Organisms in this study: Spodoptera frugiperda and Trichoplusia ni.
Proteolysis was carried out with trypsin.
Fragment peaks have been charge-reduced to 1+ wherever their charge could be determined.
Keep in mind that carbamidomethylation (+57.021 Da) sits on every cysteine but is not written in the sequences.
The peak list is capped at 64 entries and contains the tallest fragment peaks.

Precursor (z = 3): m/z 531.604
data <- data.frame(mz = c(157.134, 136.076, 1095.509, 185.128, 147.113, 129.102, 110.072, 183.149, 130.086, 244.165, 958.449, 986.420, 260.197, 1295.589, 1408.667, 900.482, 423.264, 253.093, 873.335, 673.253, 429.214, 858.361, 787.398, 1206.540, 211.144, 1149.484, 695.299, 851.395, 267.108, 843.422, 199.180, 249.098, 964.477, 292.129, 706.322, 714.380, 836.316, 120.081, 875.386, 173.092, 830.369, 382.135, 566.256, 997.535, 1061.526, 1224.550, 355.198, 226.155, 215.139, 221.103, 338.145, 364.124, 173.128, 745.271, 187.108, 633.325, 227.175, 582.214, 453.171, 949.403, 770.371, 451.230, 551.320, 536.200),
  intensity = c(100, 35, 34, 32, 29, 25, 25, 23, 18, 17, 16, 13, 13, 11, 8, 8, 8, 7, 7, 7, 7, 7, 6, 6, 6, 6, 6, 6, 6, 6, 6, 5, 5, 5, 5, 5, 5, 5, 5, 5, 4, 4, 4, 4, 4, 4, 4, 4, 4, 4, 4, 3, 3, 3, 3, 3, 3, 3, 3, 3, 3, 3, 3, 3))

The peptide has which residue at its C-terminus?
It is lysine (K).

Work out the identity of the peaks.
y1 at 147.113; y2 at 260.197; y3 at 423.264; y4 at 551.320; y5 at 714.380; y6 at 843.422; y7 at 958.449; y8 at 1095.509; y9 at 1224.550; y10 at 1295.589; y11 at 1408.667; b2 at 185.128; y1-H2O at 129.102; y1-NH3 at 130.086; y9-H2O at 1206.540; a2 at 157.134; int(LL-CO) at 199.180; int(LL) at 227.175; int(EH-H2O) at 249.098; int(HD) at 253.093; int(EH) at 267.108; int(YQ) at 292.129; int(AEH) at 338.145; int(EHD-H2O) at 364.124; int(EHD) at 382.135; int(LAEH) at 451.230; int(AEHD) at 453.171; int(DEYQ) at 536.200; imm(H) at 110.072; imm(Y) at 136.076

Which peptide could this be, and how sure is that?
{"ALLAEHDEYQYLK": "very strong"}

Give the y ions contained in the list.
y1, y2, y3, y4, y5, y6, y7, y8, y9, y10 and y11.